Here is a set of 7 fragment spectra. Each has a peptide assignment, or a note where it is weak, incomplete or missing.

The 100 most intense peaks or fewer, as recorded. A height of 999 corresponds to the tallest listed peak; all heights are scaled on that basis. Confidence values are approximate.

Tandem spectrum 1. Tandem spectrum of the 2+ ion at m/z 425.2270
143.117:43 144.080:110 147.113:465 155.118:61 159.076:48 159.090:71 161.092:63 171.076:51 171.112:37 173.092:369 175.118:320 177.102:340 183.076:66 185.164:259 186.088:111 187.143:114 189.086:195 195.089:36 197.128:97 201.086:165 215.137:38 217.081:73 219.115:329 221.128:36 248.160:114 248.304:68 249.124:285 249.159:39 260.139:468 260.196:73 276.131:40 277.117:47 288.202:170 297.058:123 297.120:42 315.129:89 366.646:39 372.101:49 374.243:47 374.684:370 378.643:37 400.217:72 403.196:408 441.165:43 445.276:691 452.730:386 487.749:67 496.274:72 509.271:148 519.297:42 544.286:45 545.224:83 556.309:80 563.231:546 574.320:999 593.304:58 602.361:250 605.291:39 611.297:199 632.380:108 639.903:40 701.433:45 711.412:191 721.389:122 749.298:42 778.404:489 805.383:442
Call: AGFEANIK [99%]
Precursor mass error: +0.3 ppm
Peak identities: {"147.113": "y1", "260.196": "y2", "276.131": "b3", "297.120": "int(EAN-H2O)", "315.129": "int(EAN)", "374.243": "y3", "445.276": "y4", "556.309": "y5-H2O", "574.320": "y5", "721.389": "y6", "778.404": "y7"}

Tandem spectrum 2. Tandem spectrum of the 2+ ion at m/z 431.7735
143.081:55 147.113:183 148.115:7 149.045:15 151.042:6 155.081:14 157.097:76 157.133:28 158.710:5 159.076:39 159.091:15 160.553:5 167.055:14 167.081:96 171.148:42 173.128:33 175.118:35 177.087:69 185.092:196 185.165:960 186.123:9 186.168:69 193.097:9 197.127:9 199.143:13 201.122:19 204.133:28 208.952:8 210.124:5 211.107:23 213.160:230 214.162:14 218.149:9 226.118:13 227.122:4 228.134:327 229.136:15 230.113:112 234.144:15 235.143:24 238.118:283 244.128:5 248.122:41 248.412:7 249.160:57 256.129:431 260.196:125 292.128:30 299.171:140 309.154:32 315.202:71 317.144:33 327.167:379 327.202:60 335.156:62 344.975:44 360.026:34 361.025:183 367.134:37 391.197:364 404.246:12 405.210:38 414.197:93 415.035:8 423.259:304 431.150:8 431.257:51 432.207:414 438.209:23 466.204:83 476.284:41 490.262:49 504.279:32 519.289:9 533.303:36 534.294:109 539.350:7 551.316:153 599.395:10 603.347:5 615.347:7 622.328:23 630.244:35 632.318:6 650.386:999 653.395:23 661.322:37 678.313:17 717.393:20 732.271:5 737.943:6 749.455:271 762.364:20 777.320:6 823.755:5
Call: LVVQYIK [95%]
Precursor mass error: +0.1 ppm
Peak identities: {"147.113": "y1", "148.115": "y1 M+1", "171.148": "int(VV-CO)", "185.165": "a2", "186.168": "a2 M+1", "199.143": "int(VV)", "213.160": "b2", "214.162": "b2 M+1", "228.134": "int(VQ)", "229.136": "int(VQ) M+1", "260.196": "y2", "292.128": "int(QY)", "327.202": "int(VVQ)", "391.197": "int(VQY)", "405.210": "int(QYI)", "423.259": "y3", "490.262": "int(VVQY)", "504.279": "int(VQYI)", "533.303": "y4-H2O", "534.294": "y4-NH3", "551.316": "y4", "603.347": "b5", "650.386": "y5", "749.455": "y6"}

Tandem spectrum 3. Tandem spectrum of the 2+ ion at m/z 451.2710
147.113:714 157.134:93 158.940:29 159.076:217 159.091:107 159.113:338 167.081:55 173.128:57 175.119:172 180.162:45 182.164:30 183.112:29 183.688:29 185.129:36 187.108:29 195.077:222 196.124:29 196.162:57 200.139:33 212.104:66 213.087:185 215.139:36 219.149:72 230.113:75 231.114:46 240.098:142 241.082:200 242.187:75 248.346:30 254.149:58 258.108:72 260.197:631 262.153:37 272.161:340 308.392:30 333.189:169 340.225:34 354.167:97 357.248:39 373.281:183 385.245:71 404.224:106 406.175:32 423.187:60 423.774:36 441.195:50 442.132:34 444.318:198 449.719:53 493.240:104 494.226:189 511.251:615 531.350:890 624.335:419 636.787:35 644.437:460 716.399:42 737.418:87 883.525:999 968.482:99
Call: QELSAILK [99%]
Precursor mass error: -0.6 ppm
Peak identities: {"147.113": "y1", "157.134": "int(AI-CO)", "159.076": "int(SA)", "185.129": "int(AI)", "230.113": "a2", "240.098": "b2-H2O", "241.082": "b2-NH3", "242.187": "y2-H2O", "254.149": "int(LSA-H2O)", "258.108": "b2", "260.197": "y2", "272.161": "int(LSA)", "354.167": "b3-NH3", "373.281": "y3", "385.245": "int(LSAI)", "441.195": "b4-NH3", "444.318": "y4", "511.251": "b5-H2O", "531.350": "y5", "624.335": "b6-H2O", "644.437": "y6", "737.418": "b7-H2O"}

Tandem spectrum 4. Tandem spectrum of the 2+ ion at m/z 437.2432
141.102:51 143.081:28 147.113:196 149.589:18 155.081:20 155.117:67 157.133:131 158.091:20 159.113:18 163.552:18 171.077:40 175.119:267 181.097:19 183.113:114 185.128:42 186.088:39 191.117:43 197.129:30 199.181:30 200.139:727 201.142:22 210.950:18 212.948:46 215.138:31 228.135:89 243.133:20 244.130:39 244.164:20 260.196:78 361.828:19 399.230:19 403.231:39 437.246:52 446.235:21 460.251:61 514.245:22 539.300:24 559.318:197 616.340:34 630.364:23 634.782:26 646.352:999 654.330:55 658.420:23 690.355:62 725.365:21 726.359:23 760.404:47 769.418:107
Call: NISGVIDR [35%]
Peak identities: {"158.091": "y1-NH3", "175.119": "y1", "200.139": "a2", "201.142": "a2 M+1", "228.135": "b2", "244.130": "int(SGV)", "403.231": "y3", "437.246": "prec++", "559.318": "y5", "646.352": "y6"}

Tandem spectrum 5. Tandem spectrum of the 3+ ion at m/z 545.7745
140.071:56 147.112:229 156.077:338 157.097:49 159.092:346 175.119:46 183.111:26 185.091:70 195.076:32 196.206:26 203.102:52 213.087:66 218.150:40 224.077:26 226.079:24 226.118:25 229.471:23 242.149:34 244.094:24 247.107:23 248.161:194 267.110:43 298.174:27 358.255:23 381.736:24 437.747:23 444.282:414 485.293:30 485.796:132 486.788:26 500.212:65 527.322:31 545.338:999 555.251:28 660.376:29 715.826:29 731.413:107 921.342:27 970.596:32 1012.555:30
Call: not identified

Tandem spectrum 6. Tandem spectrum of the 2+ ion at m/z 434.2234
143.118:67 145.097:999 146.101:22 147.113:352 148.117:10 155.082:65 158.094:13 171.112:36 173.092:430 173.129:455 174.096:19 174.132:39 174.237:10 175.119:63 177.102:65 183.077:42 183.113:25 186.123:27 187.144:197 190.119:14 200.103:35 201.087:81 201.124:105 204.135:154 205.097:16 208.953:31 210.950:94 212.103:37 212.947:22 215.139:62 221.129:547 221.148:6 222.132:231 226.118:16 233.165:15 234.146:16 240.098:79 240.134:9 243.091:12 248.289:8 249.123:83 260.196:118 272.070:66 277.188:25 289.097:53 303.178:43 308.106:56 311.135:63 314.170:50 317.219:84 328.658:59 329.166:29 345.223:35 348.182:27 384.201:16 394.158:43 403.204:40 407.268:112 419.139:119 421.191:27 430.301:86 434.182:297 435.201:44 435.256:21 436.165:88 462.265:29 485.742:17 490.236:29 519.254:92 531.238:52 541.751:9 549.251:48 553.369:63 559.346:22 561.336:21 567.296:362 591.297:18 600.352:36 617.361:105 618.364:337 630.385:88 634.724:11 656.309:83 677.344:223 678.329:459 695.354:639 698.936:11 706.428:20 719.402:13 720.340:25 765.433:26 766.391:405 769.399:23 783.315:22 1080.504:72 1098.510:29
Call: TAQC[Carbamidomethyl]FLK [95%]
Precursor mass error: +0.3 ppm
Peak identities: {"145.097": "a2", "146.101": "a2 M+1", "147.113": "y1", "148.117": "y1 M+1", "155.082": "b2-H2O", "173.092": "b2", "174.096": "b2 M+1", "200.103": "int(AQ)", "260.196": "y2", "289.097": "int(QC[Carbamidomethyl])", "308.106": "int(C[Carbamidomethyl]F)", "348.182": "y5++", "407.268": "y3", "421.191": "int(C[Carbamidomethyl]FL)", "436.165": "int(QC[Carbamidomethyl]F)", "549.251": "int(QC[Carbamidomethyl]FL)", "567.296": "y4", "678.329": "y5-NH3", "695.354": "y5", "766.391": "y6"}

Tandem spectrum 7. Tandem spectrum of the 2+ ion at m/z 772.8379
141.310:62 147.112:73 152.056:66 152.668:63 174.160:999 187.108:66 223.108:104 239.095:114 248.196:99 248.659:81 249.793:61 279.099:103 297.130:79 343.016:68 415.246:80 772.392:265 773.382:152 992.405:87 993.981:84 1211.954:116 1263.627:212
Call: QTDDGEM[Oxidation]KAYWGK [55%]
Peak identities: {"147.112": "y1", "187.108": "y2-NH3", "992.405": "b9"}

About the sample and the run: The sample was obtained from Caenorhabditis elegans. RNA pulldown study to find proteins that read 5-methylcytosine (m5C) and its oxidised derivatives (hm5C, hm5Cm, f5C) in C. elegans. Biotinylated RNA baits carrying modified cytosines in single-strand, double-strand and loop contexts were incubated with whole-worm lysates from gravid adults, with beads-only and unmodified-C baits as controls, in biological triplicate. Digested with trypsin. Note that the instrument was Q Exactive. Multiply charged fragments may be listed at their singly charged m/z, since the data were charge-deconvoluted.